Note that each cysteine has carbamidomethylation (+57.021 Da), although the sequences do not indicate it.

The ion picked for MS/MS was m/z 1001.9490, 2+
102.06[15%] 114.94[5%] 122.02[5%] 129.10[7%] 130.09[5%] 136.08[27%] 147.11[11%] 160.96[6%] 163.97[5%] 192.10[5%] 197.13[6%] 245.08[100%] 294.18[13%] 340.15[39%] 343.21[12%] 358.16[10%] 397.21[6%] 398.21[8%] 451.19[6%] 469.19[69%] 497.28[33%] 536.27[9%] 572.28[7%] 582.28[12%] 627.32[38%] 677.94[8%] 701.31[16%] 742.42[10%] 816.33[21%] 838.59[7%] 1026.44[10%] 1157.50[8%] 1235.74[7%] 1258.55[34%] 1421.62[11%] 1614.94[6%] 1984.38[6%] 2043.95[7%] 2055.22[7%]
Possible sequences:
1. [Gln->pyro-Glu]-QLDELYTNQVDEDYFK	very high
PTMs: cyclisation to pyroglutamate on the N-terminus | Molecular formula: C90H127N19O33 | Calculated mass: 2001.8844 Da | Precursor error: -0.5 ppm | Backbone bonds with an ion: 10 of 15 | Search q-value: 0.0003 | Species: Trypanosoma brucei | Order taken from the database: Q1-D3, N8-V10, D13-Y14
Peak assignments:
| m/z | ion |
|---|---|
| 245.08 | int(DE) |
| 469.19 | b4 |
| 340.15 | b3 |
| 1258.55 | y10 |
| 136.08 | immonium Y |
| 816.33 | y6 |
| 701.31 | y5 |
| 102.06 | immonium E |
| 294.18 | y2 |
| 582.28 | b5 |
| 147.11 | y1 |
| 1421.62 | y11 |
| 1026.44 | y8-NH3 |
| 1157.50 | y9 |
| 572.28 | y4 |
| 129.10 | y1-H2O |
| 197.13 | a2 |
| 451.19 | b4-H2O |
| 130.09 | y1-NH3 |

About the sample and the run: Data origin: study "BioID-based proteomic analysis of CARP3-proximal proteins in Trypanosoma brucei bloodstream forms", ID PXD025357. Source species: Trypanosoma brucei. Sample conditions: material: cells; time: bloodstream form. The sample was digested using trypsin. Instrument of acquisition: Q Exactive. Processing: isotope clusters collapsed and converted to charge 1; other peaks left as measured.